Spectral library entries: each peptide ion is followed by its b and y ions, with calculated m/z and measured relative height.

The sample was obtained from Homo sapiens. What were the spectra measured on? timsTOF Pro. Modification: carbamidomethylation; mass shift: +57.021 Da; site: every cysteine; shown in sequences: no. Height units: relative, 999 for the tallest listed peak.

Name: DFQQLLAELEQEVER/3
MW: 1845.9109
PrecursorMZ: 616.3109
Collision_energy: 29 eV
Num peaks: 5
304.162 999 y2+
660.331 666 y5+
745.388 344 b6+
789.374 700 y6+
902.458 804 y7+

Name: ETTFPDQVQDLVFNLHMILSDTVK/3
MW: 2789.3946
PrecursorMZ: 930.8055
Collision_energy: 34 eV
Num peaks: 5
332.145 999 b3+
479.214 734 b4+
936.998 683 y16++
1043.555 387 y9+
1156.601 764 y20++

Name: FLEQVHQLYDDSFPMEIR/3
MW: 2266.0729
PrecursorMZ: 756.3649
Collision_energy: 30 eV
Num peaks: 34
261.160 408 b2+
288.203 476 y2+
323.173 532 y5++
390.202 192 b3+
396.707 999 y6++
417.246 428 y3+
441.727 603 b7++
498.269 579 b8++
518.261 216 b4+
548.286 436 y4+
579.801 284 b9++
617.329 196 b5+
636.782 603 y10++
637.314 431 b10++
645.339 779 y5+
694.828 464 b11++
738.344 228 b12++
754.388 220 b6+
757.353 264 y12++
792.407 380 y6+
811.878 683 b13++
825.883 352 y13++
875.417 196 y14++
879.439 260 y7+
882.447 200 b7+
939.446 268 y15++
994.466 36 y8+
995.531 639 b8+
1003.967 248 y16++
1060.510 503 y17++
1109.493 240 y9+
1158.594 144 b9+
1272.557 160 y10+
1273.621 431 b10+

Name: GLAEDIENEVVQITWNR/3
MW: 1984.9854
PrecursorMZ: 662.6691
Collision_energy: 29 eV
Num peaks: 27
242.150 219 b3+
288.648 245 y4++
289.162 224 y2+
345.190 179 y5++
371.193 177 b4+
409.219 226 y6++
458.754 253 y7++
475.241 264 y3+
486.219 183 b5+
576.289 999 y4+
599.304 113 b6+
689.373 541 y5+
694.352 126 y11++
728.346 113 b7+
750.894 141 y12++
808.407 81 y13++
817.432 982 y6+
842.389 134 b8+
872.929 207 y14++
908.447 192 y15++
916.500 266 y7+
971.432 356 b9+
1015.568 241 y8+
1070.500 162 b10+
1169.568 36 b11+
1258.654 77 y10+
1387.696 53 y11+

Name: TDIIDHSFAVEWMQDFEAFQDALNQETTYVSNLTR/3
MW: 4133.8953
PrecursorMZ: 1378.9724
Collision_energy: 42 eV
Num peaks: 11
590.326 522 y5+
689.394 999 y6+
707.836 898 b12++
805.413 760 y14++
852.457 119 y7+
862.926 678 y15++
926.955 935 y16++
953.505 394 y8+
1054.553 687 y9+
1142.007 678 b19++
1183.595 101 y10+

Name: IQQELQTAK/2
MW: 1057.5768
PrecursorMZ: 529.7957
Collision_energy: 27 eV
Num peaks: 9
218.150 870 y2+
242.150 999 b2+
319.198 880 y3+
447.256 801 y4+
499.251 841 b4+
560.340 475 y5+
689.383 583 y6+
817.441 425 y7+
945.500 939 y8+